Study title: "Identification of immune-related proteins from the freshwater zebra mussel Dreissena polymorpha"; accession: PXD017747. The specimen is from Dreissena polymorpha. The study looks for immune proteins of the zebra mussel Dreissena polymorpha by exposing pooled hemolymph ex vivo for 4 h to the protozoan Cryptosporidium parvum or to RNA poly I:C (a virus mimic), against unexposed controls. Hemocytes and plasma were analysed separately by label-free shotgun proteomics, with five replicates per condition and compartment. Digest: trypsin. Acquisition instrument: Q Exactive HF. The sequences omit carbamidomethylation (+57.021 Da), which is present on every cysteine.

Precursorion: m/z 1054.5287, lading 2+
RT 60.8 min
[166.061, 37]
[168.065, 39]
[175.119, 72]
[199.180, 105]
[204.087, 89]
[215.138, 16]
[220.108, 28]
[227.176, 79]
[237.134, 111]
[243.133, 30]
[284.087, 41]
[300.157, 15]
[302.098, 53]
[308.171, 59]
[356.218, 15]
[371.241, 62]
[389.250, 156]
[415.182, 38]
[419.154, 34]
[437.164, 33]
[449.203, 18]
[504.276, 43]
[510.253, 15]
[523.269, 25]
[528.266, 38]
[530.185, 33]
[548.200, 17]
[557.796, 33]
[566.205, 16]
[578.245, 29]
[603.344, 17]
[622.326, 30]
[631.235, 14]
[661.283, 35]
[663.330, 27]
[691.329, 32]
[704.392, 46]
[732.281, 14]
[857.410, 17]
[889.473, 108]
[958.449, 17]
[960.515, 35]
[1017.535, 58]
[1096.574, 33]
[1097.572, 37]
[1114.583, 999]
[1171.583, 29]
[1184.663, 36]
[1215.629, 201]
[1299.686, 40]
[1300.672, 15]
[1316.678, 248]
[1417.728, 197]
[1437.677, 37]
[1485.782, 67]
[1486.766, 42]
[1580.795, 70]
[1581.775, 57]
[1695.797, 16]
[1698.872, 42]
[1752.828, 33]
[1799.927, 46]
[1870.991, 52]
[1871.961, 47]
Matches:
  LEGDYTTRPDAGQTVDTIR	weak
  LEGDYTTRPDAGQTVDTLR	weak
These differ only by I and L, which have the same mass.
Observed mass: 2107.043 Da
Fragment ions, taking the likeliest candidate:
y1 175.12
y3 389.25
y4 504.28
y5 603.34
y6 704.39
y8 889.47
y9 960.52
b2 243.13
b3 300.16
b4 415.18
b5 578.25
y3-H2O 371.24
b6-H2O 661.28
b18-H2O 2+ 958.45
a2 215.14